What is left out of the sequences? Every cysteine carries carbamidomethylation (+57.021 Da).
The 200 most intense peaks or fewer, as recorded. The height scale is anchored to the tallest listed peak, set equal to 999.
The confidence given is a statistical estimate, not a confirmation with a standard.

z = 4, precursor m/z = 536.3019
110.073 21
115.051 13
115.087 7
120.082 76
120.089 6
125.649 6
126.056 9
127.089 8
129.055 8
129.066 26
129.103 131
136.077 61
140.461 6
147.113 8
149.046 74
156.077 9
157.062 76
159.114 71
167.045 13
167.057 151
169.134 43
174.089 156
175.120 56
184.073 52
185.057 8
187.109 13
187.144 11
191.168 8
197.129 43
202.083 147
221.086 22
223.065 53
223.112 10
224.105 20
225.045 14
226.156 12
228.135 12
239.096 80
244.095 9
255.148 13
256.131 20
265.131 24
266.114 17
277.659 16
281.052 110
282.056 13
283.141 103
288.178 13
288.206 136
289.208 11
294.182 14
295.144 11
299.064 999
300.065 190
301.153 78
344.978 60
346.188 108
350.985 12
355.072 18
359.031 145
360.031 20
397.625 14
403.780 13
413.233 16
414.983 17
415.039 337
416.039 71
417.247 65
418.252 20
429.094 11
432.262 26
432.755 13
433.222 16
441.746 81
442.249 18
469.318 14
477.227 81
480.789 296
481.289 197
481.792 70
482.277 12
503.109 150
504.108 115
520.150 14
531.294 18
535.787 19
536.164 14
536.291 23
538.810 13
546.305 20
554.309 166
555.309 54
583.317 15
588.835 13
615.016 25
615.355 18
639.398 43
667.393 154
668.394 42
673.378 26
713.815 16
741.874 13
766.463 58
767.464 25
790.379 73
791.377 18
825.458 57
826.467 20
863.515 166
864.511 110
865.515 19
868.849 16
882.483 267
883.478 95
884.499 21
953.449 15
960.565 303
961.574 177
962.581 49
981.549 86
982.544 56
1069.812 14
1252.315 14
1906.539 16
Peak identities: 175.120 [y1 +R]; 288.206 [y2 +L]; 417.247 [y3 +E]; 554.309 [y4 +H]; 277.659 [y4++]; 667.393 [y5 +I]; 766.463 [y6 +V]; 863.515 [y7 +P]; 432.262 [y7++]; 960.565 [y8 +P]; 480.789 [y8++]; 202.083 [b2 +NS]; 301.153 [b3 +V]; 884.499 [y15-NH3++]; 184.073 [b2-H2O]; 185.057 [b2-NH3]; 283.141 [b3-H2O]; 174.089 [a2]; 294.182 [internal-PPV]; 110.073 [Imm-H]; 289.208 [y2 isotope]; 418.252 [y3 isotope]; 481.289 [y8++ isotope]; 481.792 [y8++ 2nd isotope]; 555.309 [y4 isotope]; 668.394 [y5 isotope]; 767.464 [y6 isotope]; 864.511 [y7 isotope]; 865.515 [y7 2nd isotope]; 961.574 [y8 isotope]; 962.581 [y8 2nd isotope]
Peptide: NSVGPSRLKQDPPVIHELR
Assignment confidence: near certain
Calculated mass: 2141.1705 Da | Precursor error: +3.7 ppm | Matched intensity: 36% | Protein match: DnaJ homolog subfamily B member 4 (DNAJB4, Q9UDY4) | Position in protein: 147-165 | Organism: Homo sapiens | Precursor neutral mass: 2141.178 Da

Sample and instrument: The sample was prepared from Homo sapiens. Digestion: trypsin. Precursors were fragmented using HCD.